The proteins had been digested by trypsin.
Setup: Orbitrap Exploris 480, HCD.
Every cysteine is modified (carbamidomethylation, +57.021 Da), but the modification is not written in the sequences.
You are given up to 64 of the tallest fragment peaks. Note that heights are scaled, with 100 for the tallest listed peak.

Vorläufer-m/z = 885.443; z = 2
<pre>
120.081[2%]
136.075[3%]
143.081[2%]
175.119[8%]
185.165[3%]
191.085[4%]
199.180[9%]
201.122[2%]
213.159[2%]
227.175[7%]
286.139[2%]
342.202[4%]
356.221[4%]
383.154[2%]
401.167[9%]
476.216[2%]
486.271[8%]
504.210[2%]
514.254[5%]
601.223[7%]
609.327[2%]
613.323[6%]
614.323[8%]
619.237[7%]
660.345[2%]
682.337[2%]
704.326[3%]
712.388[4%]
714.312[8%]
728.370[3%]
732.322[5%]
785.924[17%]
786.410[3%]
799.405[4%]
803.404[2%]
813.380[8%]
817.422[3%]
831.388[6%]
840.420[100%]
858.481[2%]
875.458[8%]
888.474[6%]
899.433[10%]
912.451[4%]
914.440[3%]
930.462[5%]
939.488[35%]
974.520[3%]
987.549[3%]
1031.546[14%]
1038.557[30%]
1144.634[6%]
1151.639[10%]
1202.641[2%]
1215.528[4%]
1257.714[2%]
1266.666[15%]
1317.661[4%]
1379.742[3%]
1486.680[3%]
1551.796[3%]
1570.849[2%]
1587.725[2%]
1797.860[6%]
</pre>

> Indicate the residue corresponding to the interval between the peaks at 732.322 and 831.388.
That is a gap of 99.066, so it matches valine (V) (residue mass 99.068).

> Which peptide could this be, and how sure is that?
SMN[Deamidated]GLDIVVPEGAPVDR, 98%

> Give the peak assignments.
175.12 is y1, 486.27 is y4, 614.32 is y6, 840.42 is y8, 939.49 is y9, 1038.56 is y10, 1151.64 is y11, 1266.67 is y12, 1379.74 is y13, 1551.80 is y15, 504.21 is b5, 619.24 is b6, 732.32 is b7, 831.39 is b8, 930.46 is b9, 601.22 is b6-H2O, 714.31 is b7-H2O, 813.38 is b8-H2O, 912.45 is b9-H2O, 191.09 is a2, 476.22 is a5, 704.33 is a7, 185.17 is IV-CO internal, 213.16 is IV internal, 286.14 is N[Deamidated]GL internal, 342.20 is LDI internal, 401.17 is N[Deamidated]GLD internal

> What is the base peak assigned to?
Ion: y8. m/z: 840.420. Corresponds to the last 8 residues (PEGAPVDR), charge 1+.

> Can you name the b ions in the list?
b5, b6, b7, b8 and b9.

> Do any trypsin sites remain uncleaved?
No.

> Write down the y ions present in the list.
y1, y4, y6, y8, y9, y10, y11, y12, y13 and y15.